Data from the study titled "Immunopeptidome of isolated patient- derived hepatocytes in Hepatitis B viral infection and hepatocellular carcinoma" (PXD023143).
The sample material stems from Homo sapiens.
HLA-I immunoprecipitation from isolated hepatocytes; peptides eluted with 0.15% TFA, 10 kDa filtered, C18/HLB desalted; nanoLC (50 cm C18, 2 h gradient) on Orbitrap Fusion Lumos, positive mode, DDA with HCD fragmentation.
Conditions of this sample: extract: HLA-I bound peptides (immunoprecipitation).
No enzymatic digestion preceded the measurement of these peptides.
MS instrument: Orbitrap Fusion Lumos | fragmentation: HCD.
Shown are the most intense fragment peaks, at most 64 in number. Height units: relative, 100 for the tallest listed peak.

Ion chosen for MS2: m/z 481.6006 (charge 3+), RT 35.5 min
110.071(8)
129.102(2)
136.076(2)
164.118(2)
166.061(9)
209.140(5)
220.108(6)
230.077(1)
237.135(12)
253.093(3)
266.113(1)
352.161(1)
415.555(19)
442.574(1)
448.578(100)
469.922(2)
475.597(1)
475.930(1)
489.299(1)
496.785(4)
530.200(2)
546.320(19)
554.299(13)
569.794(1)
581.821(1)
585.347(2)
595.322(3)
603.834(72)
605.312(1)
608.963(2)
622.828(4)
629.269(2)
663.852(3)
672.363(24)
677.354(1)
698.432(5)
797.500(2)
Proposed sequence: VHDNYVIRRTAV - strong, 90%
Modified residues: none; Monoisotopic mass: 1441.7790 Da; Precursor error: +0.7 ppm; Explained intensity: 79%; Backbone bonds with an ion: 5 of 11; Measured neutral mass: 1441.780 Da; Stretches of unproven order: V6-V12
Matched peaks: [(489.299, "y8(2+)"), (546.320, "y9(2+)"), (603.834, "y10(2+)"), (672.363, "y11(2+)"), (448.578, "y11(3+)"), (237.135, "b2"), (352.161, "b3"), (629.269, "b5"), (585.347, "y5-17"), (698.432, "y6-17"), (797.500, "y7-17"), (595.322, "y10-17(2+)"), (663.852, "y11-17(2+)"), (209.140, "a2"), (475.597, "p-18(3+)"), (475.930, "p-17(3+)"), (230.077, "int. DN"), (253.093, "int. HD"), (530.200, "int. HDNY"), (110.071, "Imm-H"), (136.076, "Imm-Y")]